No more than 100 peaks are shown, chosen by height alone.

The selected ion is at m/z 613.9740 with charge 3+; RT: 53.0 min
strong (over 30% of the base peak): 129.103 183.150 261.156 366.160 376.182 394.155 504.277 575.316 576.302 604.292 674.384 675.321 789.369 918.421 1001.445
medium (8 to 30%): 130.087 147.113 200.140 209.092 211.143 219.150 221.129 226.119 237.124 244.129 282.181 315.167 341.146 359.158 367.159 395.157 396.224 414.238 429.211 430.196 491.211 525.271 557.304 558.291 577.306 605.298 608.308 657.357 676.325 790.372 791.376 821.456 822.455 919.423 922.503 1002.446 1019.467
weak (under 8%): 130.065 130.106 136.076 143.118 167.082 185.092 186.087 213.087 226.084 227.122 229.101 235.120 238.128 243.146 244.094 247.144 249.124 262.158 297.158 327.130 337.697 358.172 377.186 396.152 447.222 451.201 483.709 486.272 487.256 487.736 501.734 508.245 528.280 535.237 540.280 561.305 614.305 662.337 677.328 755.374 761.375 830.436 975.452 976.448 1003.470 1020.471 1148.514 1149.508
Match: C(pyrocam)LHPLANETFVAKDNK, 0.70; other, 0.30
Ions assigned:
mz,ion
147.11,y1
261.16,y2
376.18,y3
504.28,y4
575.32,y5
674.38,y6
337.70,y6²⁺
821.46,y7
922.50,y8
394.16,b3
491.21,b4
604.29,b5
675.32,b6
789.37,b7
918.42,b8
1019.47,b9
129.10,y1-H2O
130.09,y1-NH3
243.15,y2-H2O
244.13,y2-NH3
358.17,y3-H2O
359.16,y3-NH3
486.27,y4-H2O
487.26,y4-NH3
557.30,y5-H2O
558.29,y5-NH3
657.36,y6-NH3
451.20,b8-NH3²⁺
1001.45,b9-H2O
1148.51,b10-H2O
229.10,a2
366.16,a3
761.38,a7
608.31,p-NH3³⁺
183.15,internal PL-CO
186.09,internal AN
200.14,internal AK
211.14,internal PL
219.15,internal FV-CO
221.13,internal TF-CO
226.08,internal NE-H2O
235.12,internal HP
244.09,internal NE
247.14,internal FV
249.12,internal TF
282.18,internal PLA
315.17,internal AKD
396.22,internal PLAN
414.24,internal VAKD
429.21,internal AKDN
525.27,internal PLANE
130.11,y1-H2O 13C
262.16,y2 13C
367.16,a3 13C
377.19,y3 13C
395.16,b3 13C
605.30,b5 13C
676.33,b6 13C
677.33,b6 13C2
790.37,b7 13C
791.38,b7 13C2
822.46,y7 13C
919.42,b8 13C
1002.45,b9-H2O 13C
1020.47,b9 13C
1149.51,b10-H2O 13C

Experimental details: Taxon: Homo sapiens. Recorded for this sample: material: prostate tissue; clinical group: benign prostatic hyperplasia. Protein digestion was performed with trypsin. Instrument and fragmentation method: Q Exactive, HCD.